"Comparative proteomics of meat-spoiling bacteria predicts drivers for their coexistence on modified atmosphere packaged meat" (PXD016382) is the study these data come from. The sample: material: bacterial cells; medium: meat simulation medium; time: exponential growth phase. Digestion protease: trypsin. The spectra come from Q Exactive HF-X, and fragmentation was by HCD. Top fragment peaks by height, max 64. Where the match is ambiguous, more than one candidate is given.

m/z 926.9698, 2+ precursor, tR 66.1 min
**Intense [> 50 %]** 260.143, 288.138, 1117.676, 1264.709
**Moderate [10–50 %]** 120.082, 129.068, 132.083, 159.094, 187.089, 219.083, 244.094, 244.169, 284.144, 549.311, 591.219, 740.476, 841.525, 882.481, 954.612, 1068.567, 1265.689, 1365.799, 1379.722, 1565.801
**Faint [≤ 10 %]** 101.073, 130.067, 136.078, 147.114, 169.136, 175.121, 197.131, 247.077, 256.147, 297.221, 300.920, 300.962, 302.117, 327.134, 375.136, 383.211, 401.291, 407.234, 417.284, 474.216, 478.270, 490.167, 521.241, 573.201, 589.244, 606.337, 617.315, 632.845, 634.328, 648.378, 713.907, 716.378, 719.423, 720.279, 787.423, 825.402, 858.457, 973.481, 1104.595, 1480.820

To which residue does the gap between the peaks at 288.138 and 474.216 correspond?
The gap equals 186.078 and corresponds to tryptophan (W), which has a residue mass of 186.079.

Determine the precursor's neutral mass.
1851.925 Da; that is (m/z − 1.00728) times 2.

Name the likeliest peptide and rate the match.
TWWDPVWYAVAAYPK [firm]

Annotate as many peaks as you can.
288.138 [b2], 260.143 [a2], 159.094 [imm W], 1379.722 [y12], 1068.567 [y9], 244.169 [y2], 1565.801 [y13], 882.481 [y8], 549.311 [y5], 719.423 [y7], 136.078 [imm Y], 617.315 [internal PVWYA], 589.244 [b4], 632.845 [y11^2], 147.114 [y1], 407.234 [y3], 648.378 [y6], 383.211 [internal PVW], 474.216 [b3], 478.270 [y4]

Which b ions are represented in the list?
b2, b3 and b4.

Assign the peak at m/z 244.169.
The m/z 244.169 peak is y2, meaning the last 2 residues (PK), charge 1+.